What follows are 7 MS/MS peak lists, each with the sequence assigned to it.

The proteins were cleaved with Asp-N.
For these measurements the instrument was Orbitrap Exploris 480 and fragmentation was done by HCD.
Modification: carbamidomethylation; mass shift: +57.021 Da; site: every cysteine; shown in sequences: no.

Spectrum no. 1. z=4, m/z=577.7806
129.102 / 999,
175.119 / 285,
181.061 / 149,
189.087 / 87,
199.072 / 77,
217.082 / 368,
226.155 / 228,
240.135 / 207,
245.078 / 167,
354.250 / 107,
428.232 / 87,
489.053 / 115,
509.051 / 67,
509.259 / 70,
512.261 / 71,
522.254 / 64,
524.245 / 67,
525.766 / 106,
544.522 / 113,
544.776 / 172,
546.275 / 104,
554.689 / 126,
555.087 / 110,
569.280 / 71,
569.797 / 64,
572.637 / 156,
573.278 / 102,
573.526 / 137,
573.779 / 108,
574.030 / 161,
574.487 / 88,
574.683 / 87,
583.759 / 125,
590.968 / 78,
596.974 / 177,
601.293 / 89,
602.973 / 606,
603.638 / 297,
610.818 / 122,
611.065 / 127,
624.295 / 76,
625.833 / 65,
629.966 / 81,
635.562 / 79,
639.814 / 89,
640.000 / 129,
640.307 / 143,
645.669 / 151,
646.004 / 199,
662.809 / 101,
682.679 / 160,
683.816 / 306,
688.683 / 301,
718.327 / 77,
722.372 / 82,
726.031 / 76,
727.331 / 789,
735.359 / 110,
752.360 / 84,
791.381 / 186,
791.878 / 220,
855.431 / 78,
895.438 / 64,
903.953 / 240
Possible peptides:
1. DEEKPKKSSLCRTVEGCRE (prob. 0.99)
Formula: C92H158N30O35S2; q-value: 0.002; Order not fixed by the main ion series: D1-E2, C11-E19
Fragment assignments: y12++ 727.33 | y15+++ 602.97 | a2 217.08 | y11++ 683.82 | y17+++ 688.68 | y15++ 903.95 | y13++ M+1 791.88 | y16+++ M+1 646.00 | y13++ 791.38 | b2 245.08 | parent-NH3++++ M+2 574.03 | y16+++ 645.67 | y10++ 640.31 | parent-NH3++++ 573.53 | y9++ 583.76 | parent-NH3++++ M+1 573.78 | int(KPK) 354.25 | parent-H2O++++ 573.28 | b7++ 428.23 | y14++ 855.43 | y12-H2O++ 718.33 | y15-NH3++ 895.44

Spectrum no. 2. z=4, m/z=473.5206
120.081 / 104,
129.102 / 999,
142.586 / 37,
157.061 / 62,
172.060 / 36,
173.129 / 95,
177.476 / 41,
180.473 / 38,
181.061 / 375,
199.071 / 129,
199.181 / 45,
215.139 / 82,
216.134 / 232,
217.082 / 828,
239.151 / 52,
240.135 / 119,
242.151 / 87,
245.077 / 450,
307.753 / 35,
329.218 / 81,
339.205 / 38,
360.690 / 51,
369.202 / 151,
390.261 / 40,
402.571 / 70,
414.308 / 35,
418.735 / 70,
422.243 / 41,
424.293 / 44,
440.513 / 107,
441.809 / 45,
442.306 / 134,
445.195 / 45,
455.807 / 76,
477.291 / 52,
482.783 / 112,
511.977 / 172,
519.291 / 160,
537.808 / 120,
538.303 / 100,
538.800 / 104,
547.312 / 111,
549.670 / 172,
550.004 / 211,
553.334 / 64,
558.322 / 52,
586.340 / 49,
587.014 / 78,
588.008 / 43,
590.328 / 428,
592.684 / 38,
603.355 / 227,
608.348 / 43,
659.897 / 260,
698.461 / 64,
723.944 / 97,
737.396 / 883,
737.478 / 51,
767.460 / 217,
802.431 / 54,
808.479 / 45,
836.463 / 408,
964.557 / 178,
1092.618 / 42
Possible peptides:
1. DELSKIIQKVFASRKE (prob. 0.99)
Formula: C84H143N23O26; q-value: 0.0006; Order not fixed by the main ion series: S13-E16
Fragment assignments: y6 737.40 | a2 217.08 | b2 245.08 | y5 590.33 | y7 836.46 | y11++ 659.90 | int(SK) 216.13 | y10++ 603.36 | y13++ 767.46 | y14+++ M+1 550.00 | y8 964.56 | y13+++ 511.98 | y14+++ 549.67 | y4 519.29 | y6++ 369.20 | int(LSKI) 442.31 | y9-H2O++ 537.81 | y8++ 482.78 | immonium F 120.08 | y9-NH3++ M+1 538.80 | y9-NH3++ 538.30 | y12++ 723.94 | int(IQ) 242.15 | int(LSK) 329.22 | y7++ 418.74 | y10+++ 402.57 | y6-NH3++ 360.69 | b4 445.20 | y9 1092.62 | y15+++ 592.68

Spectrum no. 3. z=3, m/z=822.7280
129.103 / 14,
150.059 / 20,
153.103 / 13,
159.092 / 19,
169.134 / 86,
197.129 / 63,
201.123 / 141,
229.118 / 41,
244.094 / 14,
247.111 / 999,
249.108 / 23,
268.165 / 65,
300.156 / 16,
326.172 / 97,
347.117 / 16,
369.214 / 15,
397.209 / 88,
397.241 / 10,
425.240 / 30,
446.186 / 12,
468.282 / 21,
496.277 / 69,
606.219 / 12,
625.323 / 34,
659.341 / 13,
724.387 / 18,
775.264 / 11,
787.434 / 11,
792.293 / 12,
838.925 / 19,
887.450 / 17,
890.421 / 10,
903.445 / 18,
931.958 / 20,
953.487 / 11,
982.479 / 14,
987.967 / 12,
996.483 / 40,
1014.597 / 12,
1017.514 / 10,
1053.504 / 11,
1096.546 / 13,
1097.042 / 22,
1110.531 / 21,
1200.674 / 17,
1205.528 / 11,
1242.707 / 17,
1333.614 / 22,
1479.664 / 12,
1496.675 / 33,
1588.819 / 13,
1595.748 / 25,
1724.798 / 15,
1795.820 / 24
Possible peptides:
1. DLPVAEVYKKVWCTTNEGEPM (prob. 0.99)
Formula: C109H168N26O35S2; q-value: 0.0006; Order not fixed by the main ion series: D1-L2, K9-V11, W12-C13, T14-E19
Fragment assignments: y2 247.11 | a2 201.12 | b3 326.17 | int(PVAE) 397.21 | int(PV-CO) 169.13 | b5 496.28 | int(PVA) 268.17 | int(PV) 197.13 | b2 229.12 | b6 625.32 | b4 425.24 | a5 468.28 | b19++ 1110.53 | y1 150.06 | immonium W 159.09 | b7 724.39 | b8 887.45 | b11 1242.71 | int(VAE) 300.16 | int(WC) 347.12 | int(NE) 244.09 | b13 1588.82 | int(PVAEVY) 659.34 | int(VWC) 446.19

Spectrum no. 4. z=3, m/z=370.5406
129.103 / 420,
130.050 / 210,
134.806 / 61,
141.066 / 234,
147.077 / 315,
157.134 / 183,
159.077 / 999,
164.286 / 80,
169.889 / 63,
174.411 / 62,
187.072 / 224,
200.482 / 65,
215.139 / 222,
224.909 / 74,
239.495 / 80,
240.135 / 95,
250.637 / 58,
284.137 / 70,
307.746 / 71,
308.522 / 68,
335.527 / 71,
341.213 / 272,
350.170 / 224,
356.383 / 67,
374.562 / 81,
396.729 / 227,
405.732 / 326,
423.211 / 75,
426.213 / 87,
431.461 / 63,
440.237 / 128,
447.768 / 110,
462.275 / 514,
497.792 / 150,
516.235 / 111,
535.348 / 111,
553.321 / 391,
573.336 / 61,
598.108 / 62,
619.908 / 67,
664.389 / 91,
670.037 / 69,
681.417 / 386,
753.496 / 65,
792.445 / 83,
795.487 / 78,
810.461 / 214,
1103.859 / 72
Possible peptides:
1. DALEKIRHQ (prob. 0.99)
Formula: C47H80N16O15; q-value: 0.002; Order not fixed by the main ion series: none
Fragment assignments: a2 159.08 | y7++ 462.28 | y4 553.32 | y5 681.42 | y6++ 405.73 | y1 147.08 | y5++ 341.21 | y6-H2O++ 396.73 | b2 187.07 | y6 810.46 | y1-NH3 130.05 | y8++ 497.79 | y3 440.24 | int(KIRH) 535.35 | y5-NH3 664.39 | y6-H2O 792.45 | y3-NH3 423.21 | y2 284.14 | y7+++ 308.52

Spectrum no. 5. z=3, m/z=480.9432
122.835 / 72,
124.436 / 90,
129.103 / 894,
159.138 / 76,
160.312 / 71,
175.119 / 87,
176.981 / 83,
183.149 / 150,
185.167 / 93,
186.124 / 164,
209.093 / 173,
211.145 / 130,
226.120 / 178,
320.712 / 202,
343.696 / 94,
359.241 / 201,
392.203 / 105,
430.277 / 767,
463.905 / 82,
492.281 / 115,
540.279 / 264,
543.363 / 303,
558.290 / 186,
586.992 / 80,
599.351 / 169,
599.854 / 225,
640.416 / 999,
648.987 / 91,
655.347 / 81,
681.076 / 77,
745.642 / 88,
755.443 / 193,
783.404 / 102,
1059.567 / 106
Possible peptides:
1. DKGKEKDPLAALR (prob. 0.99)
Formula: C62H109N19O20; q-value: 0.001; Order not fixed by the main ion series: D1-K2, G3-E5, A11-L12
Fragment assignments: y6 640.42 | y4 430.28 | y5 543.36 | b5-H2O 540.28 | y11++ M+1 599.85 | y6++ 320.71 | y3 359.24 | y7 755.44 | b5 558.29 | b2-H2O 226.12 | y11++ 599.35 | int(KG) 186.12 | int(PL-CO) 183.15 | int(PL) 211.15 | b7-H2O++ 392.20 | b7-H2O 783.40 | b6++ 343.70 | y1 175.12

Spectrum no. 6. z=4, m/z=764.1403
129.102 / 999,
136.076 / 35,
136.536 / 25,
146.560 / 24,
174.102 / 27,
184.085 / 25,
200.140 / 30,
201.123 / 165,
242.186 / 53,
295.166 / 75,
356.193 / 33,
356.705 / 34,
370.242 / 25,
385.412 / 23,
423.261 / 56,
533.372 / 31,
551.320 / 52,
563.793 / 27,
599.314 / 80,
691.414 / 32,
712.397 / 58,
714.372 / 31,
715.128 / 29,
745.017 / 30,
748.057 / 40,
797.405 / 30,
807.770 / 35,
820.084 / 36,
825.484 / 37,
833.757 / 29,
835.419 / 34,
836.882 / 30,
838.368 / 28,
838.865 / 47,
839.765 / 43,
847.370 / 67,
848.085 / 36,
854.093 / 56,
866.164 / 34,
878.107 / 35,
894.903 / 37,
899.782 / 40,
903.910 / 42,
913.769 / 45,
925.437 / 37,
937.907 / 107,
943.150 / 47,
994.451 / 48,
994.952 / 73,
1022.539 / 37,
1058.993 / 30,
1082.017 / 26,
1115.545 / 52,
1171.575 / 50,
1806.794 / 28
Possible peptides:
1. DLKNQIILKLSN[Deamidated]GARCSMNTEDGAKLY (prob. 0.85)
2. something unlisted (prob. 0.15)
Formula: C129H217N37O44S2; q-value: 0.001; Order not fixed by the main ion series: D1-K3, N4-Q5, L8-K9, S11-N12, G13-M18, N19-D22, L26-Y27
Fragment assignments: a2 201.12 | y17++ 937.91 | b5 599.31 | y2 295.17 | y18++ M+1 994.95 | b6 712.40 | y3 423.26 | b23+++ 854.09 | y5 551.32 | y21++ 1171.58 | y18++ 994.45 | y24+++ 899.78 | b7 825.48 | b18++ 1022.54 | immonium Y 136.08 | b6++ 356.71 | int(NQI) 356.19 | b12++ 691.41 | y15++ 836.88

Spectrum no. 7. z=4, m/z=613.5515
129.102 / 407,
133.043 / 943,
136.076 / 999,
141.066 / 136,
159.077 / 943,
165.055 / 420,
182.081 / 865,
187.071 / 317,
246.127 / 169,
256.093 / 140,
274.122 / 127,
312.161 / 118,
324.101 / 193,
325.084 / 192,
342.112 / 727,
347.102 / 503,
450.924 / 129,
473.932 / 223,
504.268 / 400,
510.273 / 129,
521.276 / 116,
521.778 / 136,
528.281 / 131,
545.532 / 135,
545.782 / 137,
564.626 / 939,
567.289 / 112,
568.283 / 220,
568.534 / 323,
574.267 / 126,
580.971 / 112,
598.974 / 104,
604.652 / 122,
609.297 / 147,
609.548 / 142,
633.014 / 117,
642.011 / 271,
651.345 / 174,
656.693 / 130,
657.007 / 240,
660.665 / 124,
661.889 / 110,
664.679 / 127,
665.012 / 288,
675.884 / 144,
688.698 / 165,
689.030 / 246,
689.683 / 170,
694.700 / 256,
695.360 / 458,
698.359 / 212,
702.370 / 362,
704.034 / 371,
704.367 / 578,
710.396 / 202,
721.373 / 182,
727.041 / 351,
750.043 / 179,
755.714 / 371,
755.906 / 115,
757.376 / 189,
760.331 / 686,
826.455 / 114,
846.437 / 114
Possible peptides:
1. DACLKGN[Deamidated]FRGRRYKCLICY (prob. 0.85)
2. something unlisted (prob. 0.15)
Formula: C105H167N33O29S3; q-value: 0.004; Order not fixed by the main ion series: D1-A2, K5-N7, F8-C15
Fragment assignments: immonium Y 136.08 | immonium C(cam) 133.04 | a2 159.08 | y12+++ 564.63 | y1 182.08 | y2 342.11 | b7 760.33 | b17+++ M+1 704.37 | b3 347.10 | y17+++ 755.71 | b17+++ 704.03 | y16+++ 702.37 | b2 187.07 | y15+++ M+1 665.01 | y4 568.28 | y2-H2O 324.10 | b18+++ 757.38 | int(CL-CO) 246.13 | parent-NH3++++ 609.30 | parent-NH3++++ M+1 609.55 | y15+++ 664.68 | int(CL) 274.12 | y12++ 846.44